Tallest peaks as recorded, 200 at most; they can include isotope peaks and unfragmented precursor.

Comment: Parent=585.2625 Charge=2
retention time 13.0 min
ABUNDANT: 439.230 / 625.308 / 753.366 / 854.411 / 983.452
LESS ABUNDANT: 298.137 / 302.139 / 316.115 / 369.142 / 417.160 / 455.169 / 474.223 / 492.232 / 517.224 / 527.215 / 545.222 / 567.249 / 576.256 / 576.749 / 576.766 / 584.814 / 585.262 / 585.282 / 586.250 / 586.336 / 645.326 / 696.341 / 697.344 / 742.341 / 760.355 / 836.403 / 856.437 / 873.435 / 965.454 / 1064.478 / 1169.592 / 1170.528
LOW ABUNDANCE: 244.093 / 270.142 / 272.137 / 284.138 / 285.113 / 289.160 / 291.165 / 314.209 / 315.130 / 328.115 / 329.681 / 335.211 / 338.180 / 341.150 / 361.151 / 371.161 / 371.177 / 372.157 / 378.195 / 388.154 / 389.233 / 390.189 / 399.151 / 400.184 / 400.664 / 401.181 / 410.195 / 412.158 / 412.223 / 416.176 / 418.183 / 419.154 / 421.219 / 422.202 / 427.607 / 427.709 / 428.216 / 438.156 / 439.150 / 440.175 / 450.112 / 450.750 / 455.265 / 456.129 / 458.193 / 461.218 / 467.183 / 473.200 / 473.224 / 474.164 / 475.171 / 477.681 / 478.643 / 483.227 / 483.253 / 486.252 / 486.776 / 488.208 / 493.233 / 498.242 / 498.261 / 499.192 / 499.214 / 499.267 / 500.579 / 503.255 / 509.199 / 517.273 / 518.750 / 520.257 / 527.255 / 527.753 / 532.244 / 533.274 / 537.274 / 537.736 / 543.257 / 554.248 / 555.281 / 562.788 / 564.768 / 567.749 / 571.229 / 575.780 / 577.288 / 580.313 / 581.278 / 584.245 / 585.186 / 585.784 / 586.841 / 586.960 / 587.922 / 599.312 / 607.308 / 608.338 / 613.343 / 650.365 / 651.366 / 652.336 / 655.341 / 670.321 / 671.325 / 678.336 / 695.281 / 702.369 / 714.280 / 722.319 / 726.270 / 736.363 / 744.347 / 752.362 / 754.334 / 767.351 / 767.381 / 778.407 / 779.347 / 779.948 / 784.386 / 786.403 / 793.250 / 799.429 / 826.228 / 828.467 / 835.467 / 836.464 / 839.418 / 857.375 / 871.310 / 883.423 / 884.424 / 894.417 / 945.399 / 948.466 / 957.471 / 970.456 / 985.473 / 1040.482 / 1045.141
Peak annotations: 338.180 [y2+ +YR], 439.230 [y3+ +T], 625.308 [y4+ +W], 696.341 [y5+ +A], 753.366 [y6+ +G], 854.411 [y7+ +T], 427.709 [y7++], 983.452 [y8+ +E], 492.232 [y8++], 527.753 [y9++ +A], 316.115 [b3+ +DAE], 417.160 [b4+ +T], 545.222 [b6+ +GA], 421.219 [y3-H2O+], 422.202 [y3-NH3+], 607.308 [y4-H2O+], 678.336 [y5-H2O+], 836.403 [y7-H2O+], 965.454 [y8-H2O+], 483.227 [y8-H2O++], 518.750 [y9-H2O++], 399.151 [b4-H2O+], 527.215 [b6-H2O+], 517.224 [a6+], 576.256 [precursor-H2O++], 576.749 [precursor-NH3++], 585.262 [precursor++], 697.344 [y5+ isotope]
Top candidate: DAETGAWTYR
Confidence in the match: secure, 99%
Modified residues: none
Share of listed intensity explained: 50%
Measured neutral mass: 1168.510 Da
Order taken from the database: Y9-R10

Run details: The sample was obtained from Akkermansia muciniphila ATCC BAA-835. The sample: strain: ATCC BAA-835; treatment: monoculture; medium: BHI base medium; material: cell pellet; time: 24 h. Protease: trypsin. Which instrument? timsTOF Pro.